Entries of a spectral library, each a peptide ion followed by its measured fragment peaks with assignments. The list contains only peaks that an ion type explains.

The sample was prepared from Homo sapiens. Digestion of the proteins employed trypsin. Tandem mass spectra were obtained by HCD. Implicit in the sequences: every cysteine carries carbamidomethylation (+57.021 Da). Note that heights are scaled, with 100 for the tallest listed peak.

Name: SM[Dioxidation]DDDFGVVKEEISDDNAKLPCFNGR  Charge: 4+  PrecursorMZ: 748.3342
223.07 <30> "a2"
251.07 <60> "b2"
346.09 <5> "int DDD"
366.10 <9> "b3"
375.67 <9> "y6++"
432.21 <6> "y7++"
481.12 <5> "b4"
496.26 <7> "y8++"
588.80 <9> "y10++"
596.15 <7> "b5"
646.31 <7> "y11++"
646.82 <8> "y11++ isotope"
664.99 <8> "y17+++"
698.01 <12> "y18+++"
703.83 <8> "y12++"
750.04 <20> "y20+++"
750.33 <71> "y6"
799.06 <16> "y21+++"
803.89 <9> "y14++"
804.39 <11> "y14++ isotope"
837.41 <12> "y22+++"
863.42 <20> "y7"
868.41 <9> "y15++"
875.75 <22> "y23+++"
914.09 <100> "y24+++"
932.93 <19> "y16++"
968.43 <14> "y25+++"
991.51 <8> "y8"
996.97 <20> "y17++"
1046.51 <13> "y18++"
Certainty: high, 90%